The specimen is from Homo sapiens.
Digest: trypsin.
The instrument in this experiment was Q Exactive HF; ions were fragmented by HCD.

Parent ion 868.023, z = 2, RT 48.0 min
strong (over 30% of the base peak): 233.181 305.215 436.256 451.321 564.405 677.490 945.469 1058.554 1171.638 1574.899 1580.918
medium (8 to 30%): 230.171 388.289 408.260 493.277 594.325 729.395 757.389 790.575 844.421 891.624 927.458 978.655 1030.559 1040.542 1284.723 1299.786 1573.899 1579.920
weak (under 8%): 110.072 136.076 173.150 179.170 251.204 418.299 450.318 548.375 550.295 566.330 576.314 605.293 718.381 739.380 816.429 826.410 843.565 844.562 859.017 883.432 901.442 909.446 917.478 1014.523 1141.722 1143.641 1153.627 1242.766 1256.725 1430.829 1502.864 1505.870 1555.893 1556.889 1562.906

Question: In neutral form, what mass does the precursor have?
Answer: Applying (m/z − 1.00728) × 2 yields 1734.031 Da.

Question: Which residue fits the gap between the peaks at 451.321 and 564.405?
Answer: The match is leucine or isoleucine (L/I): gap 113.084, residue mass 113.084.

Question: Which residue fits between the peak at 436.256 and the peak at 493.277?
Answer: The gap comes to 57.021. The residue that fits is glycine (G), residue mass 57.021.

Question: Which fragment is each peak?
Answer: 451.32 y1 | 564.41 y2 | 677.49 y3 | 790.58 y4 | 891.62 y5 | 978.66 y6 | 1141.72 y7 | 1242.77 y8 | 1299.79 y9 | 436.26 b1 | 493.28 b2 | 594.33 b3 | 757.39 b4 | 844.42 b5 | 945.47 b6 | 1058.55 b7 | 1171.64 b8 | 1284.72 b9 | 576.31 b3-H2O | 739.38 b4-H2O | 826.41 b5-H2O | 927.46 b6-H2O | 1040.54 b7-H2O | 1153.63 b8-H2O | 408.26 a1 | 566.33 a3 | 729.40 a4 | 816.43 a5 | 917.48 a6 | 1030.56 a7 | 1143.64 a8 | 1256.73 a9 | 859.02 prec-H2O 2+ | 136.08 imm Y | 305.22 cleaved tag

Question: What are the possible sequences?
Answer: [+304.2071]-MGTYSTILIK[+304.2071]
Assignment confidence: 0.90
Runners-up: [+304.2071]-MGTYSTLLIK[+304.2071] (prob. 0.05)

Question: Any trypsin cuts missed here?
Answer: No missed cleavages.

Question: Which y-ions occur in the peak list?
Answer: y1, y2, y3, y4, y5, y6, y7, y8 and y9.